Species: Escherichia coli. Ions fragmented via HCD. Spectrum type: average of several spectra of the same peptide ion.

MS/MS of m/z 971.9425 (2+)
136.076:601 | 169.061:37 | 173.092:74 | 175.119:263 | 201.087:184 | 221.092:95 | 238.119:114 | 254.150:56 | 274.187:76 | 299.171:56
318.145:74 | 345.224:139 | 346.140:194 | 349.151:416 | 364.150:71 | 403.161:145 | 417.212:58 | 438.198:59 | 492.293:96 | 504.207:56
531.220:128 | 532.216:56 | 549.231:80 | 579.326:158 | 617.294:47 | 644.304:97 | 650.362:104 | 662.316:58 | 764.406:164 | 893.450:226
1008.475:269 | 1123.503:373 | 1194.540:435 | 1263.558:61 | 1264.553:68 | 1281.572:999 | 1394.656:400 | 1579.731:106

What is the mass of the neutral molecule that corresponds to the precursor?
Result 1941.870 Da; calc: (m/z − 1.00728) × 2.

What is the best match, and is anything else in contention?
EAYGQLSADDENASFAVR (prob. 99%)

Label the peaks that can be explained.
immonium Y 136.076; a2 173.092; y1 175.119; b2 201.087; int(YG) 221.092; y2 274.187; int(GQL) 299.171; y3 345.224; b3-H2O 346.140; int(YGQ) 349.151; b3 364.150; b4-H2O 403.161; y4 492.293; b5-H2O 531.220; b5-H2O 13C 532.216; b5 549.231; y5 579.326; b6-H2O 644.304; y6 650.362; b6 662.316; y7 764.406; y8 893.450; y9 1008.475; y10 1123.503; y11 1194.540; y12-H2O 1263.558; y12-NH3 1264.553; y12 1281.572; y13 1394.656; y15 1579.731